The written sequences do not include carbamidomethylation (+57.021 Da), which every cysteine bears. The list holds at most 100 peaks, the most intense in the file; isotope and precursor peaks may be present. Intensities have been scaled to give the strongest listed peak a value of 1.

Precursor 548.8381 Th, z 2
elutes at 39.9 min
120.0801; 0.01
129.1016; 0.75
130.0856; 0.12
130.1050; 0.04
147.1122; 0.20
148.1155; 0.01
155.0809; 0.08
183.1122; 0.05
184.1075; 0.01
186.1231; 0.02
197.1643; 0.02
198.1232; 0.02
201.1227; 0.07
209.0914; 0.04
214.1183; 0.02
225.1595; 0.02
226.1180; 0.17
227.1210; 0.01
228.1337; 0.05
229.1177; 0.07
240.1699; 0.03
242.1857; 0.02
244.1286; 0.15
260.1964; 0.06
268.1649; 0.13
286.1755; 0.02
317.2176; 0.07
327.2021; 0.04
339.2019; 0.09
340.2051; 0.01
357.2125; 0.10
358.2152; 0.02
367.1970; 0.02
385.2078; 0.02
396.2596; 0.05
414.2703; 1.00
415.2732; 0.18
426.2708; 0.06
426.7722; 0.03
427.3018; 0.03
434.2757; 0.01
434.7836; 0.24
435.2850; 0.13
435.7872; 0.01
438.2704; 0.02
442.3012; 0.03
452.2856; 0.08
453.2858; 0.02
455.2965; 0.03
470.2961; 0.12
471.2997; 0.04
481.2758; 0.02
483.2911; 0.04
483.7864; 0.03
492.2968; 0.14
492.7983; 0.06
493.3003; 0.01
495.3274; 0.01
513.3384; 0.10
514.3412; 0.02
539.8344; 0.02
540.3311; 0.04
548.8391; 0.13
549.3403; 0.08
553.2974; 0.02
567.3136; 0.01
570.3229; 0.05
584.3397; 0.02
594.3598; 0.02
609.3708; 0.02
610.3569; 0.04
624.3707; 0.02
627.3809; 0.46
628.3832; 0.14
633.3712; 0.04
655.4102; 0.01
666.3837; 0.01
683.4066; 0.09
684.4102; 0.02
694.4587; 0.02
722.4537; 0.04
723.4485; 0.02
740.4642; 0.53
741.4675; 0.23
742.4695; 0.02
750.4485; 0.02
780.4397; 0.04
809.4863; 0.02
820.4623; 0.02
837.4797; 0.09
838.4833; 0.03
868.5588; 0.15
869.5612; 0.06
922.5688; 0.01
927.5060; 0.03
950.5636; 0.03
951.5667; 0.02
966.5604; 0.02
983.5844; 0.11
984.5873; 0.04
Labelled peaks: 414.27 -> y4, 129.10 -> y1-H2O, 740.46 -> y7, 627.38 -> y6, 434.78 -> y8++, 741.47 -> y7 isotope, 147.11 -> y1, 415.27 -> y4 isotope, 244.13 -> int(DK), 868.56 -> y8, 492.30 -> y9++, 628.38 -> y6 isotope, 548.84 -> precursor++, 268.16 -> int(PGI), 435.29 -> y8++ isotope, 470.30 -> b4, 130.09 -> y1-NH3, 983.58 -> y9, 513.34 -> y5, 357.21 -> b3, 339.20 -> b3-H2O, 683.41 -> b6, 837.48 -> b8, 549.34 -> precursor++ isotope, 155.08 -> int(PG), 452.29 -> b4-H2O, 201.12 -> a2, 229.12 -> b2, 317.22 -> y3, 869.56 -> y8 isotope, 426.27 -> y8-NH3++, 492.80 -> y9++ isotope, 260.20 -> y2, 228.13 -> int(IN), 396.26 -> y4-H2O, 984.59 -> y9 isotope, 327.20 -> int(INV), 130.11 -> y1-H2O isotope, 471.30 -> b4 isotope, 483.29 -> y9-H2O++, 610.36 -> y6-NH3, 455.30 -> int(KINV), 483.79 -> y9-NH3++, 950.56 -> b9, 838.48 -> b8 isotope, 426.77 -> y8-NH3++ isotope, 442.30 -> a4, 584.34 -> b5, 514.34 -> y5 isotope, 214.12 -> int(NV), 242.19 -> y2-H2O, 951.57 -> b9 isotope, 539.83 -> precursor-H2O++, 820.46 -> b8-NH3, 684.41 -> b6 isotope, 186.12 -> int(NV-CO), 809.49 -> a8, 742.47 -> y7 2nd isotope, 453.29 -> b4-H2O isotope, 358.22 -> b3 isotope, 966.56 -> y9-NH3, 340.21 -> b3-H2O isotope, 435.79 -> y8++ 2nd isotope, 148.12 -> y1 isotope, 567.31 -> b5-NH3, 666.38 -> b6-NH3, 493.30 -> y9++ 2nd isotope, 655.41 -> a6, 922.57 -> a9
Interpretation: LDKINVPGIK (confident, 99%)
Modifications: none
Formula: C50H89N13O14
Precursor error: -3.2 ppm
Share of listed intensity explained: 89%
Bond coverage: 9 of 9
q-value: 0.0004
Source protein: NADH-quinone oxidoreductase subunit F (nuoF, A5FKK2)
Peptide ends: one end was not made by the enzyme
Order not fixed by the main ion series: none

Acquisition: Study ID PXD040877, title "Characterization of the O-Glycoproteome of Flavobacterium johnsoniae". Material from Flavobacterium johnsoniae UW101 was analysed. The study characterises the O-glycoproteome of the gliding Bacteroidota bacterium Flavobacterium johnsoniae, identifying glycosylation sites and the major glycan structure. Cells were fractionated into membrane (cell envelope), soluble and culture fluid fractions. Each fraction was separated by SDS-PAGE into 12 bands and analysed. Experimental condition: strain: UW101; extract: SDS-PAGE gel bands, trypsin digest. Digestion: trypsin. The spectra were recorded on Orbitrap Fusion Lumos.